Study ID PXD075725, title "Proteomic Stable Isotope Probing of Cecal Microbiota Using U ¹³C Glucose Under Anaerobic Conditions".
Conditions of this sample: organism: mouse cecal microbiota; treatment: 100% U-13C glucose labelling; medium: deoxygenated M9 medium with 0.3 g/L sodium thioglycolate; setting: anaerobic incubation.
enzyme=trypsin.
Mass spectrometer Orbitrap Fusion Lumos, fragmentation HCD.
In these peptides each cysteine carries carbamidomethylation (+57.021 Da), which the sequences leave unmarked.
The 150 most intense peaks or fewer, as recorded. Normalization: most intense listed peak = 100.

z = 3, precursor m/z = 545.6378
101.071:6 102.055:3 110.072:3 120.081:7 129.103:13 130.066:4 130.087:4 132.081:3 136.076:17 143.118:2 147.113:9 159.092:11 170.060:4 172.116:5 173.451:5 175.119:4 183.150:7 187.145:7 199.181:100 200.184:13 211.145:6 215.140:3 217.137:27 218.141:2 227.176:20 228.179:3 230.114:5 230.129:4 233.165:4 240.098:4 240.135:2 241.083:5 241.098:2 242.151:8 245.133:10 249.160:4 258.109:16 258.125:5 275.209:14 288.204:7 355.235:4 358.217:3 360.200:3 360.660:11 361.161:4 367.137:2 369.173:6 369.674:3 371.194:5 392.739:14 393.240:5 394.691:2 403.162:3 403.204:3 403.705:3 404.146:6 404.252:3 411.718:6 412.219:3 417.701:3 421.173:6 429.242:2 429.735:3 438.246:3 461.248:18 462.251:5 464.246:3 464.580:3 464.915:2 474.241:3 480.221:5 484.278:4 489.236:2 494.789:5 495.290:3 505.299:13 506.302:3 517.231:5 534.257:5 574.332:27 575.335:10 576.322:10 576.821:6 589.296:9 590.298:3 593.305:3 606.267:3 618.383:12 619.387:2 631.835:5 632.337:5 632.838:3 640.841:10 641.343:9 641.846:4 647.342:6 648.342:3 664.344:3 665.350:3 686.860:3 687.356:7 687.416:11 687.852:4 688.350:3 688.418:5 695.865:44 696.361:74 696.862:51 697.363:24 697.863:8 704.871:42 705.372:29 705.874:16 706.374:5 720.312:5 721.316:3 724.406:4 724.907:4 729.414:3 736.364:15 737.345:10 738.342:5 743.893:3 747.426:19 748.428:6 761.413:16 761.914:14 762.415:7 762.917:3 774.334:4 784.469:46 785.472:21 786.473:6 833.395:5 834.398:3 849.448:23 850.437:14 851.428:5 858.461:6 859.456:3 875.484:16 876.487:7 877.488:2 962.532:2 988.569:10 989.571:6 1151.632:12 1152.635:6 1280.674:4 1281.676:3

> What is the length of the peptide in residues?
Peptide length = 13 residues.

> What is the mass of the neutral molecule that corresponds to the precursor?
Taking the proton mass 1.00728 off the m/z and then multiplying by 3 gives 1633.892 Da.

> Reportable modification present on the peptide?
No reportable modification.

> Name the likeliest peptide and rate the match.
LIQEYLQELTEKK - 99%

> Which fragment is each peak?
147.11 y1; 275.21 y2; 404.25 y3; 505.30 y4; 618.38 y5; 747.43 y6; 875.48 y7; 438.25 y7^2+; 988.57 y8; 494.79 y8^2+; 1151.63 y9; 576.32 y9^2+; 1280.67 y10; 640.84 y10^2+; 704.87 y11^2+; 761.41 y12^2+; 227.18 b2; 355.24 b3; 484.28 b4; 647.34 b5; 129.10 y1-H2O; 130.09 y1-NH3; 729.41 y6-H2O; 858.46 y7-NH3; 429.24 y7-H2O^2+; 429.74 y7-NH3^2+; 631.84 y10-H2O^2+; 695.87 y11-H2O^2+; 696.36 y11-NH3^2+; 199.18 a2; 187.15 internal LT-CO; 215.14 internal LT; 230.11 internal QE-CO; 240.10 internal QE-H2O; 242.15 internal IQ; 258.11 internal QE; 371.19 internal IQE; 403.16 internal QEY-H2O; 421.17 internal QEY; 534.26 internal IQEY; 101.07 imm(Q); 102.06 imm(E); 136.08 imm(Y); 200.18 a2 iso1; 228.18 b2 iso1; 495.29 y8^2+ iso1; 506.30 y4 iso1; 576.82 y9^2+ iso1; 619.39 y5 iso1; 632.34 y10-H2O^2+ iso1; 632.84 y10-H2O^2+ iso2; 641.34 y10^2+ iso1; 641.85 y10^2+ iso2; 648.34 b5 iso1; 696.86 y11-NH3^2+ iso1; 697.36 y11-NH3^2+ iso2; 697.86 y11-NH3^2+ iso3; 705.37 y11^2+ iso1; 705.87 y11^2+ iso2; 706.37 y11^2+ iso3; 748.43 y6 iso1; 761.91 y12^2+ iso1; 762.42 y12^2+ iso2; 762.92 y12^2+ iso3; 876.49 y7 iso1; 877.49 y7 iso2; 989.57 y8 iso1; 1152.64 y9 iso1; 1281.68 y10 iso1
Looks chimeric with: WAIDHNIPLLTNAR, 3+, precursor 545.30. Ions: 175.12 y1; 258.13 b2; 360.20 y3; 461.25 y4; 574.33 y5; 687.42 y6; 784.47 y7